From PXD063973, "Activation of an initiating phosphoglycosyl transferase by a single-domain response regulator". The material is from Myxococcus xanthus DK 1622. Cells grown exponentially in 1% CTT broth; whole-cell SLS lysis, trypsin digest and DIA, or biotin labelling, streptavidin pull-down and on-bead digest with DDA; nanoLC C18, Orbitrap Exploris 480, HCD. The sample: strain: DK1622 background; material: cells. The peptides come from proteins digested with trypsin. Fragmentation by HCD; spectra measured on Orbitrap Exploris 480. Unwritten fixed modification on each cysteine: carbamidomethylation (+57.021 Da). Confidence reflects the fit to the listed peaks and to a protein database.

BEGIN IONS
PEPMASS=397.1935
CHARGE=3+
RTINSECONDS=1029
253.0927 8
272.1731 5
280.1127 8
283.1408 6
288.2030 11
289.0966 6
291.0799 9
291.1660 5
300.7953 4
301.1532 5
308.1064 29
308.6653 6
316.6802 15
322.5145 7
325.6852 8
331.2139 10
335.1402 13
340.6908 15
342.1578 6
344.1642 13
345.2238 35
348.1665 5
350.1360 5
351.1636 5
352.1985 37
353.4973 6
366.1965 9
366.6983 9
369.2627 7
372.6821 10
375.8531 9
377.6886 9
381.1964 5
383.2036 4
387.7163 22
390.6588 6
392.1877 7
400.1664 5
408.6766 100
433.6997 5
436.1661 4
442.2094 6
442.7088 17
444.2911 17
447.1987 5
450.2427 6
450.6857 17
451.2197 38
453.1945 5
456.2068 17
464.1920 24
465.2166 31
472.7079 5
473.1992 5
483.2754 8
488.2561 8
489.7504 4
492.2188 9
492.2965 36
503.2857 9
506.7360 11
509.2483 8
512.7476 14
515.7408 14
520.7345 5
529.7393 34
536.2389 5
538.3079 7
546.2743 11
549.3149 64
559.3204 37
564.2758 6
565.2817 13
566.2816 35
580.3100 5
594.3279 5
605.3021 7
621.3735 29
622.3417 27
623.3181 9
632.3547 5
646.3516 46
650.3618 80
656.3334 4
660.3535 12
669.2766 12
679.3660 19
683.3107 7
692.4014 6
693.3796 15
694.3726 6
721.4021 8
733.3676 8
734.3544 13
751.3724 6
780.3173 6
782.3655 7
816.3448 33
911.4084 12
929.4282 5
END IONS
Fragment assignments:
308.1064	b2 +FC
436.1661	b3 +Q
351.1636	b5^2 +KH
816.3448	b6 +D
408.6766	b6^2
929.4282	b7 +I
465.2166	b7^2
529.7393	b8^2 +E
512.7476	y8-18^2
683.3107	b5-18
342.1578	b5-18^2
400.1664	b6-17^2
520.7345	b8-18^2
280.1127	a2
509.2483	QKHD internal
Assignment: FCQKHDIEL (0.90)
PTMs: only the fixed ones
Chemical formula: C52H80N14O16S
Monoisotopic mass: 1188.5597 Da
Error: -0.9 ppm
Intensity explained: 21%
Cleavages seen: 6 of 8